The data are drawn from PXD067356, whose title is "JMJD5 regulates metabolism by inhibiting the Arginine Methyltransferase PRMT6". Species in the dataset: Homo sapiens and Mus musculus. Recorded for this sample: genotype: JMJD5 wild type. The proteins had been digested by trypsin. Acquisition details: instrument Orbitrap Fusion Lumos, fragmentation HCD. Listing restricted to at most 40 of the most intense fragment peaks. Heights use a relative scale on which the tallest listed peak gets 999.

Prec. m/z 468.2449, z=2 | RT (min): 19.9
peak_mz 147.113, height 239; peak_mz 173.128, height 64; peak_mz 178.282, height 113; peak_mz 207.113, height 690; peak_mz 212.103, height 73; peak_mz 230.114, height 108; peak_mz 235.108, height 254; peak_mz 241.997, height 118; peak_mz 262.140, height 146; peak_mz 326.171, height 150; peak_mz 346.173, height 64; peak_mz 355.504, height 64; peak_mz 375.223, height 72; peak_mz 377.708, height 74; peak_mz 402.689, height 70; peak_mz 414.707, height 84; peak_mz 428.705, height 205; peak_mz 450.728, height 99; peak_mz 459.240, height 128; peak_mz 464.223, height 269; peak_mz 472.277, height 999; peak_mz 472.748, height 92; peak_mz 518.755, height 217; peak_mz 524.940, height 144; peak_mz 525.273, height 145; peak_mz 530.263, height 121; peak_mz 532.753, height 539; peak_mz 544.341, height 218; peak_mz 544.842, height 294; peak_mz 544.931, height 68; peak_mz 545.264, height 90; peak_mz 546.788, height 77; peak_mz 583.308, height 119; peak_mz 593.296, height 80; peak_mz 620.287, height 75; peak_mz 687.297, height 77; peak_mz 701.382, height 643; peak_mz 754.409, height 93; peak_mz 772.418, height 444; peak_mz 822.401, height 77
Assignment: YATQPLDK
Probability correct: 0.99
Mods: none; Chemical formula: C42H66N10O14; Calculated monoisotopic mass: 934.4760 Da; Precursor error: -0.8 ppm
Matched peaks:
147.113	y1
207.113	a2
212.103	internal-TQ-H2O
230.114	internal-TQ
235.108	b2
262.140	y2
326.171	internal-PLD
375.223	y3
377.708	y7-H2O 2+
459.240	prec-H2O 2+
472.277	y4
583.308	y5-NH3
701.382	y6
754.409	y7-H2O
772.418	y7